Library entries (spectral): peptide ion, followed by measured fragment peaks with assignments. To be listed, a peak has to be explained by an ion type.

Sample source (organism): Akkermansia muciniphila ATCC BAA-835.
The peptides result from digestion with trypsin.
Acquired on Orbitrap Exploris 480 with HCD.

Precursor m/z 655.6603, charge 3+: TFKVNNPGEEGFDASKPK
102.055 5 E immonium
120.081 9 F immonium
129.102 100 y1-H2O
147.112 5 y1
221.128 14 a2
244.165 9 y2
530.330 7 y5
631.307 11 y12^2+
645.352 10 y6
649.992 7 prec-NH3^3+
687.349 4 b6-NH3
704.374 13 b6
792.422 5 y7
849.443 14 y8
858.928 5 y16^2+
859.434 6 y16^2+ isotope
978.486 10 y9
1107.542 7 y10
1164.552 4 y11
How sure: 0.99

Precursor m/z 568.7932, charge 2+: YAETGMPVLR
102.055 7 E immonium
104.053 4 M immonium
136.076 100 Y immonium
173.092 4 internal AE-CO
175.119 21 y1
185.165 7 internal VL-CO
201.087 7 internal AE
207.113 79 a2
213.160 7 internal VL
235.108 56 b2
288.202 5 y2
336.155 4 a3
364.150 12 b3
467.298 8 y4-NH3
478.253 4 y9-H2O^2+
484.324 76 y4
559.788 4 prec-H2O^2+
615.367 15 y5
672.386 70 y6
773.433 91 y7
884.465 18 y8-H2O
902.477 94 y8
955.496 9 y9-H2O
973.514 43 y9
How sure: 0.99

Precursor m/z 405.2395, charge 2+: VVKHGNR
110.071 4 H immonium
158.091 5 y1-NH3
171.149 39 a2
175.119 82 y1
199.143 9 b2
228.169 7 internal VK
242.124 34 y4^2+
297.656 6 y5-NH3^2+
306.172 49 y5^2+
346.184 31 y3
355.707 27 y6^2+
396.231 6 prec-H2O^2+
446.285 5 b4-H2O
466.210 7 y4-NH3
483.242 100 y4
611.338 81 y5
710.405 8 y6
How sure: 0.98

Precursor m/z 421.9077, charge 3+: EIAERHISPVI
102.055 5 a1
110.071 10 H immonium
132.102 72 y1
169.134 26 internal PV-CO
197.128 16 internal PV
201.123 30 internal IS
215.139 34 a2
243.135 7 b2
359.686 7 b6-H2O^2+
368.693 6 b6^2+
416.227 10 prec-NH3^3+
425.232 9 b7^2+
459.743 100 b8-H2O^2+
468.748 52 b8^2+
508.269 41 b9-H2O^2+
517.274 34 b9^2+
557.805 5 b10-H2O^2+
566.810 7 b10^2+
599.315 6 b5
718.362 19 b6-H2O
736.371 23 b6
849.462 9 b7
918.479 20 b8-H2O
936.488 23 b8
How sure: 0.99

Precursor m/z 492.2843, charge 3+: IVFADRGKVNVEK
120.081 4 F immonium
129.102 6 y1-H2O
130.087 2 y1-NH3
147.113 6 y1
185.165 41 a2
213.160 14 b2
258.144 4 y2-H2O
276.155 6 y2
375.224 2 y3
421.567 2 y11^3+
465.280 3 y8^2+
489.265 3 y4
522.795 1 y9^2+
549.797 2 y10-NH3^2+
558.312 11 y10^2+
622.840 6 y11-H2O^2+
623.336 8 y11-NH3^2+
631.846 100 y11^2+
672.375 2 y12-H2O^2+
672.873 2 y12-NH3^2+
681.380 37 y12^2+
773.456 2 y7
How sure: 0.99